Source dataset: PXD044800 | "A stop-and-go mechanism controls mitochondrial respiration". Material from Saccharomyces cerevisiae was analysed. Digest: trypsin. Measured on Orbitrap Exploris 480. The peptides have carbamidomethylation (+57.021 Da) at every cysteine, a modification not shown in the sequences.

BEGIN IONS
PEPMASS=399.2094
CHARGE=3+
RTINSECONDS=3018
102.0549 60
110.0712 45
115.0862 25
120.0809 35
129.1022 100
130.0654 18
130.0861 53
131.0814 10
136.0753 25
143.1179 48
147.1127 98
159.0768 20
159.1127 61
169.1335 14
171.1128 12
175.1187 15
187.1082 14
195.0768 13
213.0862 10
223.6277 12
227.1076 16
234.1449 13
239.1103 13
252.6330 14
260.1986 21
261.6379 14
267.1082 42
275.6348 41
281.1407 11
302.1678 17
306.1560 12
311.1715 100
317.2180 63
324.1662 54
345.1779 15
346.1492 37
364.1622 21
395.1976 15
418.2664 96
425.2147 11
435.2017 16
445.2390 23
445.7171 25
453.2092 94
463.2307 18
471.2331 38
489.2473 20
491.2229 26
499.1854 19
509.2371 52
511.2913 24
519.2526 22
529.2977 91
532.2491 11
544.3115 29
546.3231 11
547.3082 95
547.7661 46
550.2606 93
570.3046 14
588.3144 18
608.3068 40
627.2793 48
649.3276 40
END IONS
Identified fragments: [(147.1127, "y1 +K"), (234.1449, "y2 +S"), (509.2371, "y4 +M(+15.99)Q"), (608.3068, "y5 +V"), (489.2473, "b4"), (588.3144, "b5 +V"), (129.1022, "y1-H2O"), (130.0861, "y1-NH3"), (345.1779, "y3-NH3"), (445.2390, "y4-CH4SO"), (491.2229, "y4-H2O"), (544.3115, "y5-CH4SO"), (471.2331, "b4-H2O"), (570.3046, "b5-H2O")]
Rank 1: KSWSVVM(+15.99)QSK
Reliability: very strong, 99%
Mods: oxidation on M7
Formula: C52H86N14O16S
Monoisotopic mass: 1194.6067 Da
Precursor mass error: -0.3 ppm
Share of listed intensity explained: 24%
Protein match: Large ribosomal subunit protein mL49 (IMG2, P25642)
Organism: Saccharomyces cerevisiae
Precursor neutral mass: 1194.606 Da